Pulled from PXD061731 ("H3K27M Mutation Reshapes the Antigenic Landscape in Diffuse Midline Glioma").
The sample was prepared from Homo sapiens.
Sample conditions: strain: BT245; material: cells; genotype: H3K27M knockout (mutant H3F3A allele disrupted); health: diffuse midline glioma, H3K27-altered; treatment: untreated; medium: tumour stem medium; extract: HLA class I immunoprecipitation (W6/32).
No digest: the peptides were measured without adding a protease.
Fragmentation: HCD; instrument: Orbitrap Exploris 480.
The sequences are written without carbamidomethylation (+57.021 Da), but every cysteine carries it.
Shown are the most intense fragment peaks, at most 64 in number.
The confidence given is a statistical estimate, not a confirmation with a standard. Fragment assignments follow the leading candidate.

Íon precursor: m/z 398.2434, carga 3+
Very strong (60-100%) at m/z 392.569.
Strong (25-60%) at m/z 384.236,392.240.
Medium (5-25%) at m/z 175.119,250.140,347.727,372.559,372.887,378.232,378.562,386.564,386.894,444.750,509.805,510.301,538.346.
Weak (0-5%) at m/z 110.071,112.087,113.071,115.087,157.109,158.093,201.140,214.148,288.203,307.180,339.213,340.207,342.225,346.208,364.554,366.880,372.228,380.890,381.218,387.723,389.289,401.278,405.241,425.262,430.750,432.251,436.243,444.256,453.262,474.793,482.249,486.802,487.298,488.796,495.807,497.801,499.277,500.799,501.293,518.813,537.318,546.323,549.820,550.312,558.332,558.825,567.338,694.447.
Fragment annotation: [(175.119, "y1 +R"), (288.203, "y2 +L"), (425.262, "y3 +H"), (538.346, "y4 +L"), (694.447, "y5 +R"), (347.727, "y5^2"), (405.241, "y6^2 +D"), (518.813, "y8^2 +AR"), (346.208, "y8^3"), (499.277, "b4"), (250.140, "b4^2"), (453.262, "b7^2 +RLH"), (509.805, "b8^2 +L"), (157.109, "y1-H2O"), (158.093, "y1-NH3"), (339.213, "y5-NH3^2"), (510.301, "y8-NH3^2"), (482.249, "b4-NH3"), (444.256, "b7-H2O^2"), (444.750, "b7-NH3^2"), (500.799, "b8-H2O^2"), (501.293, "b8-NH3^2"), (392.240, "precursor-H2O^3"), (392.569, "precursor-NH3^3"), (110.071, "imm H"), (112.087, "imm R-NH3")]
Interpretation: RARDRLHLR [0.99]
Modified residues: none; Elemental formula: C49H89N23O12; Theoretical neutral mass: 1191.7061 Da; Mass error: +1.9 ppm; Matched intensity: 56%; Precursor neutral mass: 1191.708 Da